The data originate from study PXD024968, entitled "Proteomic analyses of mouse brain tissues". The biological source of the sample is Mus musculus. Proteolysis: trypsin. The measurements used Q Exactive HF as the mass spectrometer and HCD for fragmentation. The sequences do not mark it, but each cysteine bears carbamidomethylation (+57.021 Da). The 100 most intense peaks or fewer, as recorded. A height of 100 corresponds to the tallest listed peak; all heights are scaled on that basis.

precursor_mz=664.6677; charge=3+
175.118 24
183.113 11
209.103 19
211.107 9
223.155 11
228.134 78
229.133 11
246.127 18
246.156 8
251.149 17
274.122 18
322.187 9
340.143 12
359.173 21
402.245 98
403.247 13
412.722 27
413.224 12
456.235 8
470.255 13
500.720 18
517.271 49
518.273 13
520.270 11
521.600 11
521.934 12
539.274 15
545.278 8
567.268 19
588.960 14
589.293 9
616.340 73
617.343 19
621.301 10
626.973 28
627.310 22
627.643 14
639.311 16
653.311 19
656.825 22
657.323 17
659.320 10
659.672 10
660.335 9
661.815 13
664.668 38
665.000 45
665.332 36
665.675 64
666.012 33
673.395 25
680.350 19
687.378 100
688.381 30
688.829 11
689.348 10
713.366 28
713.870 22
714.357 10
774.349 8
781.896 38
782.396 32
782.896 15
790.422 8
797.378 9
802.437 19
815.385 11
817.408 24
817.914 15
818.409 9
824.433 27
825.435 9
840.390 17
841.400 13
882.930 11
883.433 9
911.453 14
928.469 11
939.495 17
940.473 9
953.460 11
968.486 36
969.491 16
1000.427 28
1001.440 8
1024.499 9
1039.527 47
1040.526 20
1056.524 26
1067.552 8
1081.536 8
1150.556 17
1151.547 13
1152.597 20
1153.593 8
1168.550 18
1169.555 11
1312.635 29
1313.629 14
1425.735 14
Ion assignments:
  175.118 y1
  246.156 y2
  402.245 y4
  517.271 y5
  616.340 y6
  687.378 y7
  824.433 y8
  412.722 y8^2
  911.453 y9
  456.235 y9^2
  968.486 y10
  1039.527 y11
  520.270 y11^2
  1152.597 y12
  1312.635 y13
  656.825 y13^2
  1425.735 y14
  713.366 y14^2
  781.896 y15^2
  817.408 y16^2
  545.278 y16^3
  882.930 y17^2
  588.960 y17^3
  626.973 y18^3
  228.134 b2
  359.173 b3
  567.268 b5
  680.350 b6
  840.390 b7
  953.460 b8
  1024.499 b9
  1081.536 b10
  1168.550 b11
  653.311 b12^2
  688.829 b13^2
  229.133 y2-17
  211.107 b2-17
  1150.556 b11-18
  815.385 b16-18^2
  539.274 a5
  664.668 prec^3
  209.103 int. AH
  223.155 int. HL-28
  246.127 int. LC-28
  251.149 int. HL
  274.122 int. LC
  322.187 int. AHL
  340.143 int. MAH
  403.247 y4+i
  413.224 y8^2+i
  518.273 y5+i
  589.293 y17^3+i
  617.343 y6+i
  627.310 y18^3+i
  627.643 y18^3+2i
  657.323 y13^2+i
  665.000 prec^3+i
  665.332 prec^3+2i
  688.381 y7+i
  713.870 y14^2+i
  782.396 y15^2+i
  782.896 y15^2+2i
  817.914 y16^2+i
  818.409 y16^2+2i
  825.435 y8+i
  841.400 b7+i
  883.433 y17^2+i
  969.491 y10+i
  1040.526 y11+i
  1153.593 y12+i
  1169.555 b11+i
  1313.629 y13+i
Peptide call: INMAHLCIAGSHAVN(+0.98)GVAR
Confidence: confident, 99%
Mass error: -0.8 ppm; Share of listed intensity explained: 79%; Bond coverage: 17 of 18; Measured neutral mass: 1990.981 Da; Stretches of unproven order: G16-V17